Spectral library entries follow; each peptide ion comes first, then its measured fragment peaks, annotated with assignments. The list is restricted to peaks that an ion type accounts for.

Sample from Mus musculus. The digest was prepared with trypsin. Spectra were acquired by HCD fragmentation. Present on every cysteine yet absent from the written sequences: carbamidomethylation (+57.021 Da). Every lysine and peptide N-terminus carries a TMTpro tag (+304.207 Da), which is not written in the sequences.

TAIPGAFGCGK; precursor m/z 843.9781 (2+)
> 305.214[4] (cleaved tag)
> 406.262[12] (b1)
> 449.303[3] (a2)
> 451.320[4] (y1)
> 459.288[4] (b2-18)
> 477.299[33] (b2)
> 508.341[7] (y2)
> 549.291[4] (y8^2)
> 562.388[13] (a3)
> 590.383[62] (b3)
> 668.371[4] (y3)
> 725.393[12] (y4)
> 815.493[5] (b6)
> 834.976[4] (precursor-18^2)
> 872.462[11] (y5)
> 943.501[4] (y6)
> 962.563[4] (b7)
> 1000.519[6] (y7)
> 1097.572[100] (y8)
> 1210.656[6] (y9)
> 1281.696[6] (y10)
Match confidence: confident, 99%

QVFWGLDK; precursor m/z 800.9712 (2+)
> 159.092[12] (W immonium)
> 305.214[40] (cleaved tag)
> 405.278[19] (a1)
> 433.273[100] (b1)
> 451.320[90] (y1)
> 504.346[16] (a2)
> 532.341[80] (b2)
> 566.347[36] (y2)
> 651.414[15] (a3)
> 679.407[77] (b3)
> 736.452[90] (y4)
> 792.457[18] (precursor-17^2)
> 837.493[24] (a4)
> 865.489[51] (b4)
> 1035.593[28] (b6)
> 1069.599[75] (y6)
> 1150.621[65] (b7)
> 1168.669[45] (y7)
Match confidence: confident, 99%

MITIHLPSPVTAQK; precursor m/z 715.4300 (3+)
> 169.133[15] (internal-PV-28)
> 185.092[6] (internal-PS)
> 197.128[9] (internal-PV)
> 223.155[6] (internal-IH-28)
> 251.150[6] (internal-IH)
> 280.166[5] (internal-LPS-18)
> 298.176[7] (internal-LPS)
> 305.214[5] (cleaved tag)
> 381.213[7] (internal-PSPV)
> 436.255[14] (b1)
> 450.769[77] (b5^2)
> 451.320[27] (y1)
> 474.296[22] (y6^2)
> 507.311[24] (b6^2)
> 549.339[14] (b2)
> 562.352[6] (y2-17)
> 566.338[18] (y8^2)
> 579.379[25] (y2)
> 590.349[5] (b8-18^2)
> 599.353[8] (b8^2)
> 622.881[6] (y9^2)
> 632.376[13] (b3-18)
> 650.387[34] (b3)
> 650.420[17] (y3)
> 735.477[8] (a4)
> 745.460[22] (b4-18)
> 751.463[47] (y4)
> 763.471[100] (b4)
> 850.533[7] (y5)
> 872.535[10] (a5)
> 900.530[48] (b5)
> 947.585[39] (y6)
> 1013.614[29] (b6)
> 1034.617[12] (y7)
> 1131.669[76] (y8)
> 1244.754[5] (y9)
Match confidence: confident, 99%

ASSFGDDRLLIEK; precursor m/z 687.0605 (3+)
> 305.214[15] (cleaved tag)
> 376.252[26] (b1)
> 451.321[28] (y1)
> 463.284[10] (b2)
> 538.362[36] (y6^2)
> 550.316[11] (b3)
> 570.785[14] (b8^2)
> 580.363[33] (y2)
> 595.876[100] (y7^2)
> 693.448[23] (y3)
> 697.385[13] (b4)
> 804.932[13] (b12^2)
> 806.531[16] (y4)
> 869.433[61] (b6)
> 984.461[21] (b7)
> 1123.536[11] (b8-17)
Match confidence: confident, 99%